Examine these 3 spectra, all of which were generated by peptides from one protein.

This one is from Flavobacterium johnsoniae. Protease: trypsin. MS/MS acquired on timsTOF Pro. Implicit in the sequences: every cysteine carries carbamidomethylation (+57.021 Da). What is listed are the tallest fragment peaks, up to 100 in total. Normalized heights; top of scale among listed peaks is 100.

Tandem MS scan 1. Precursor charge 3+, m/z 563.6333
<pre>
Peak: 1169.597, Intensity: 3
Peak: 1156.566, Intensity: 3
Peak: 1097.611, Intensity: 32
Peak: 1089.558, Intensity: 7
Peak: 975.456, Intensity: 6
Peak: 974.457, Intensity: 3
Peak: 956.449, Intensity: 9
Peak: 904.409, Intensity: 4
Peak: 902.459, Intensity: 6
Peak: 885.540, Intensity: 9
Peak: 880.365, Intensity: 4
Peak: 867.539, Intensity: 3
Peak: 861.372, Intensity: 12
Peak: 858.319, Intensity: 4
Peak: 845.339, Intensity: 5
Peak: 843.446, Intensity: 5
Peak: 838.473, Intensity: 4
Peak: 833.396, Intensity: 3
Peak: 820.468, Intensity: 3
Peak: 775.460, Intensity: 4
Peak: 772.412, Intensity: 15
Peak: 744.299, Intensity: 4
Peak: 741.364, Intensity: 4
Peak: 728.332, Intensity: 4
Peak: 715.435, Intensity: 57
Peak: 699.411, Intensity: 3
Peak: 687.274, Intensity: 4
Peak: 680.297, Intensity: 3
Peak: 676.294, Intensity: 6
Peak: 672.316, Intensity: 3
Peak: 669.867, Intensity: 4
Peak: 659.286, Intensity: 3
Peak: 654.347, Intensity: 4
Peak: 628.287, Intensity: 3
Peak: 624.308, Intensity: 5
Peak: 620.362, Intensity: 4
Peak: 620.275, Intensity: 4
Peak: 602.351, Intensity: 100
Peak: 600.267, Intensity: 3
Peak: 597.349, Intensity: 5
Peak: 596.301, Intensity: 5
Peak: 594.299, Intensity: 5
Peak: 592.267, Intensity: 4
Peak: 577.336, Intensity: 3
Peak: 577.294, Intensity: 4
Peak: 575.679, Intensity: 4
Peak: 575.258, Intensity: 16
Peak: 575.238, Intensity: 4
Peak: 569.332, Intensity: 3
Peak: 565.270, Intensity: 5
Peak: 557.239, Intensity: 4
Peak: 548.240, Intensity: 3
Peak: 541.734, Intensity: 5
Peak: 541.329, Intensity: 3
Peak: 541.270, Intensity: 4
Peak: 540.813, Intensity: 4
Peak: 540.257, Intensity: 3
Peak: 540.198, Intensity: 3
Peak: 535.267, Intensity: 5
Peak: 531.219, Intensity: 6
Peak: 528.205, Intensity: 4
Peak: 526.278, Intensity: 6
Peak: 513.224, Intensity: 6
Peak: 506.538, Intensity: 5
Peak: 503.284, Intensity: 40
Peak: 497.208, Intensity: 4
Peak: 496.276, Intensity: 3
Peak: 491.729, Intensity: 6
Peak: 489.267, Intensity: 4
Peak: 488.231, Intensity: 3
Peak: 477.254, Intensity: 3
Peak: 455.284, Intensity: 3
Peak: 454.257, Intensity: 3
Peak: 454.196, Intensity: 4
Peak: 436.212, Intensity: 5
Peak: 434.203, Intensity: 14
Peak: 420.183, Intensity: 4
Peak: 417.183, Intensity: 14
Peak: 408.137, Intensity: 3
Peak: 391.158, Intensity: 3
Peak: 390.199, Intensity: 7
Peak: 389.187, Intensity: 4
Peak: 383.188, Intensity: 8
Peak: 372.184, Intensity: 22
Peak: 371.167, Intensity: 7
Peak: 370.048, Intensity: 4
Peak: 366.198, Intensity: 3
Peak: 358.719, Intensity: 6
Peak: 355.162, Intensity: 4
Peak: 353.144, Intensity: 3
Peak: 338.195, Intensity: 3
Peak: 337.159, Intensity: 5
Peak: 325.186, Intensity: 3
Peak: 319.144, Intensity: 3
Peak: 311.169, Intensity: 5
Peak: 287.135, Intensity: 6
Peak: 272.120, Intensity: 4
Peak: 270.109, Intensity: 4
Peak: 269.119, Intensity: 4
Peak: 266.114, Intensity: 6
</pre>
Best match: ANFTGTPDGLIVIENK
Estimated confidence: 0.98
Peak identities:
ion	m/z
y5+	602.351
y6+	715.435
y4+	503.284
y10+	1097.611
y3-H2O+	372.184
b4+	434.203
b9+	861.372
b10-H2O+	956.449
y8+	885.540
y3+	390.199
y13-H2O++	669.867
b6+	592.267
int. PDG	270.109
int. IVIE	455.284
int. PDGLI	496.276
b10+	974.457

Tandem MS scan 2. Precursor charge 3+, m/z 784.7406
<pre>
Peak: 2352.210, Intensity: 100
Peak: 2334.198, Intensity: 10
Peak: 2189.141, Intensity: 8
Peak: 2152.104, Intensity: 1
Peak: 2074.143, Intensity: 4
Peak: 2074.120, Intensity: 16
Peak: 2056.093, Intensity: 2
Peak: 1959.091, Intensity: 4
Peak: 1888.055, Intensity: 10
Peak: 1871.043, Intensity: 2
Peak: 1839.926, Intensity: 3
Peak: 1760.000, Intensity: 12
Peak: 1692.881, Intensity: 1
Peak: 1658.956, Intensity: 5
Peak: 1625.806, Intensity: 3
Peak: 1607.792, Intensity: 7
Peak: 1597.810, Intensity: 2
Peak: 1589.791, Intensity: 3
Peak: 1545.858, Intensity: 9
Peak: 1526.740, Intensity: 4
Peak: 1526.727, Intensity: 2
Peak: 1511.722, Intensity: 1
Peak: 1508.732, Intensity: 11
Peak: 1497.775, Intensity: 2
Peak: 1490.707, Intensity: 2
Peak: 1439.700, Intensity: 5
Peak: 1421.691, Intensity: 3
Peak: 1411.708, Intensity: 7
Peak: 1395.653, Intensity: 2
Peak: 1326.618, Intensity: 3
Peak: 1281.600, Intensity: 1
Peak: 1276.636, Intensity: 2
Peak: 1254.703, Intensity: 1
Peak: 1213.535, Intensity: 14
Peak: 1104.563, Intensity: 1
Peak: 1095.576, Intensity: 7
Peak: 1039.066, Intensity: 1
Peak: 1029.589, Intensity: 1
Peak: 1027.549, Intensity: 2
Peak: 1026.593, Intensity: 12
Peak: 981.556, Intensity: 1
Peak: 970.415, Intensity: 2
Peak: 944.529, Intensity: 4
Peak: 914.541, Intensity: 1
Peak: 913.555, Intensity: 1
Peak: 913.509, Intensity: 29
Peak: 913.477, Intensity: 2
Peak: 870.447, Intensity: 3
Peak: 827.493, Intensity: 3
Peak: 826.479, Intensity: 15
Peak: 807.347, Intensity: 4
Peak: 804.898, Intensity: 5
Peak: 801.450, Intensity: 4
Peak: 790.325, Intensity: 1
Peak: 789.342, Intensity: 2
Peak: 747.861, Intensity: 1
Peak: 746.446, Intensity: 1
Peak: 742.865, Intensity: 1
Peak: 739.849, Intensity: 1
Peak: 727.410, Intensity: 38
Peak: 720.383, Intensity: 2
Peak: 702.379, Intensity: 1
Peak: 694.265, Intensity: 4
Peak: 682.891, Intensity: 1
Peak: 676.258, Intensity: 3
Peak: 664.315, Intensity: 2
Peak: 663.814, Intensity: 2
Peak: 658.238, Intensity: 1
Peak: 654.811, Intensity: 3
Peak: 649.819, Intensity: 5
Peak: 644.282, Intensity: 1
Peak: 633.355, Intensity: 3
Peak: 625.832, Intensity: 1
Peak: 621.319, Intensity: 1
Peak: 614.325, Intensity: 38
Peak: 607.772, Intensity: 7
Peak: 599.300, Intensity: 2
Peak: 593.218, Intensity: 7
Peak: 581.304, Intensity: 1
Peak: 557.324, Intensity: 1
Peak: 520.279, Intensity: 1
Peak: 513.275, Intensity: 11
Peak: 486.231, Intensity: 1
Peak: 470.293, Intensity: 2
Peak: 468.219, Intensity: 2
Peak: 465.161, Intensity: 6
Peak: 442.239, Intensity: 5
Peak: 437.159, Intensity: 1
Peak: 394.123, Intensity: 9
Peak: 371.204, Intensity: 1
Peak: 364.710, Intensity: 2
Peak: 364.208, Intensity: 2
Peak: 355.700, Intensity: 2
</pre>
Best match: YDDAQTIYKDLLSVLTAASHK
Estimated confidence: 0.99
Peak identities:
ion	m/z
prec+	2352.210
y7+	727.410
y6+	614.325
y9+	913.509
y19+	2074.120
y8+	826.479
b10+	1213.535
y16+	1760.000
y10+	1026.593
b13-H2O+	1508.732
y5+	513.275
y17+	1888.055
b3+	394.123
y14+	1545.858
y20+	2189.141
b5+	593.218
a12+	1411.708
b14-H2O+	1607.792
b4+	465.161
b14-NH3++	804.898
y4+	442.239
y15+	1658.956
b12+	1439.700
y18+	1959.091
b13+	1526.740
b6+	694.265
b7+	807.347
y17++	944.529
b6-H2O+	676.258
b14+	1625.806
b12-H2O+	1421.691
b11-H2O++	654.811
b16+	1839.926
b11+	1326.618
b11++ isotope	664.315
y17-NH3+	1871.043
b11++	663.814
b8+	970.415
a14+	1597.810
y7++	364.208
y19-H2O+	2056.093
b7-H2O+	789.342
y12+	1254.703
y3+	371.204
y13-H2O++	682.891
b7-NH3+	790.325
int. IYKD	520.279

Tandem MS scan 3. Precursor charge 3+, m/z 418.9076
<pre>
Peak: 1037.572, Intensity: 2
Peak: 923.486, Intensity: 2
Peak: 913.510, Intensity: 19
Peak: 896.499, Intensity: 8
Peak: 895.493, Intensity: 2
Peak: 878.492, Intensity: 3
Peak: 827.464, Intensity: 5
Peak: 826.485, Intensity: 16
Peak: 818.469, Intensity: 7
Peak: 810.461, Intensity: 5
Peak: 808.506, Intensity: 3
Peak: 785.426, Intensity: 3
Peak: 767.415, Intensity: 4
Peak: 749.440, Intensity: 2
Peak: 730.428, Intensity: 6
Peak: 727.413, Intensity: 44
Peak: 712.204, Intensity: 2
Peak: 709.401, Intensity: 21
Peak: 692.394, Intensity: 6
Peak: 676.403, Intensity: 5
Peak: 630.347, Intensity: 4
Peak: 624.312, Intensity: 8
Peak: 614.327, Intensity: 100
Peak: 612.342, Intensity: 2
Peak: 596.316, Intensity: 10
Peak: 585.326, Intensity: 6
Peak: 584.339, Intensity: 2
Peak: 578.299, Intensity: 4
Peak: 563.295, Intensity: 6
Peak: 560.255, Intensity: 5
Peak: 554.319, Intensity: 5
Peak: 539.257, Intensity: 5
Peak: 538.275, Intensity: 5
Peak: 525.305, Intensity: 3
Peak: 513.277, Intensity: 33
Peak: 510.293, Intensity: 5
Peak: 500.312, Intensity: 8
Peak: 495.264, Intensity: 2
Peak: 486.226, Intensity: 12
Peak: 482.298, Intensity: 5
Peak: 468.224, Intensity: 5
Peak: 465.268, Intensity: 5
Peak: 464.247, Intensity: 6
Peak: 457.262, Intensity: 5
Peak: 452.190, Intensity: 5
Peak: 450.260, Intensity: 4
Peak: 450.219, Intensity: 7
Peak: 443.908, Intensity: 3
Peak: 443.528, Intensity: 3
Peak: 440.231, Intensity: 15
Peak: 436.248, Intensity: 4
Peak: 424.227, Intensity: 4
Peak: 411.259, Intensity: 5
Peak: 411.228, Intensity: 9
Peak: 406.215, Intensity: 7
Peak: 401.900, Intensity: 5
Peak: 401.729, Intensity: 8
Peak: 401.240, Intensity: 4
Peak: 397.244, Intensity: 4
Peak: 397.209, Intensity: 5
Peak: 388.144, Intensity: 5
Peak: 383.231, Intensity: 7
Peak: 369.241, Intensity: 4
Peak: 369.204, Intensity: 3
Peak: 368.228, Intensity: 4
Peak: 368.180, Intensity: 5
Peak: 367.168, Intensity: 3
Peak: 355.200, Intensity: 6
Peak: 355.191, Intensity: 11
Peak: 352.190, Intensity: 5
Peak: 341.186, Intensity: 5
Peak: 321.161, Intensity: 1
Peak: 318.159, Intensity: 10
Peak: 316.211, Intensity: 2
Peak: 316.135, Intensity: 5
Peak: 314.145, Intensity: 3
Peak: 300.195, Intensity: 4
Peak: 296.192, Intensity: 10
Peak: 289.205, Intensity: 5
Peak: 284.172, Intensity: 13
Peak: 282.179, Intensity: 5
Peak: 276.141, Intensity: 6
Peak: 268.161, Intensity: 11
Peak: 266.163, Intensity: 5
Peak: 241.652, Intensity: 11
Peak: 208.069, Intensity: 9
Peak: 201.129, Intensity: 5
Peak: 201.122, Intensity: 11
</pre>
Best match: DLLSVLTAASHK
Estimated confidence: 0.99
Peak identities:
ion	m/z
y6+	614.327
y7+	727.413
y5+	513.277
y7-H2O+	709.401
y9+	913.510
y8+	826.485
y2+	284.172
a2+	201.122
y6-H2O+	596.316
b4-H2O+	411.228
y7-H2O++	355.200
y9++	457.262
y2-H2O+	266.163
b5-H2O+	510.293
int. SVLT	401.240
int. LSV	300.195
y4-H2O+	424.227
y5-H2O+	495.264
y9-H2O+	895.493

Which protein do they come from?
RagB/SusD domain protein (Fjoh_0404, A5FMX2).

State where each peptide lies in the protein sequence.
ANFTGTPDGLIVIENK (115-130), YDDAQTIYKDLLSVLTAASHK (168-188), DLLSVLTAASHK (177-188).

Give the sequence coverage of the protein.
Coverage 8% (37/488 residues).